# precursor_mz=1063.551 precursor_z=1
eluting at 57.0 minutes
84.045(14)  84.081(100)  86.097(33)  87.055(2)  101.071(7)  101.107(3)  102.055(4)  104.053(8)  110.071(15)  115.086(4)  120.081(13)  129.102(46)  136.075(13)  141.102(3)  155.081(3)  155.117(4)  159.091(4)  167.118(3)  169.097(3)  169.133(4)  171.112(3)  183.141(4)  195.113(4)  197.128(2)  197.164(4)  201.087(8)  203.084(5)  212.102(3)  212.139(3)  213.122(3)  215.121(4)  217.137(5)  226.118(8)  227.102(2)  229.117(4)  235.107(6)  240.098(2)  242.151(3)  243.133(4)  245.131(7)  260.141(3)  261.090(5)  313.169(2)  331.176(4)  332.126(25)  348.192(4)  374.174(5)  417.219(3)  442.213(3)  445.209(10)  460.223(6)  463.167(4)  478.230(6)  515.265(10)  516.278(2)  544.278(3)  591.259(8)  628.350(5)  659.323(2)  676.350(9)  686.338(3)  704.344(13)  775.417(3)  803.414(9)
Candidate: KMAEMLVEL
Confidence in the match: 99%
Molecular formula: C46H82N10O14S2 | Theoretical neutral mass: 1062.5453 Da | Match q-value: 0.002
Fragment annotation: 84.045 immonium E-H2O | 84.081 immonium K-NH3 | 86.097 immonium L/I | 101.107 a1 | 102.055 immonium E | 104.053 immonium M | 243.133 y2-H2O | 260.141 b2 | 331.176 b3 | 442.213 b4-H2O | 460.223 b4 | 591.259 b5 | 676.350 a6 | 686.338 b6-H2O | 704.344 b6 | 775.417 a7 | 803.414 b7

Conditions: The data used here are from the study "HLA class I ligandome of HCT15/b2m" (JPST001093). Organism of origin: Homo sapiens. Immunopeptidomics study profiling the HLA class I ligandome (peptides presented by HLA class I) of the colorectal cancer cell line HCT15 carrying beta-2-microglobulin (HCT15/b2m). HLA class I complexes were immunoprecipitated with the W6/32 antibody and the eluted peptides analysed by LC-MS/MS; a single run is deposited. Protease digestion: not performed. Spectra from Q Exactive.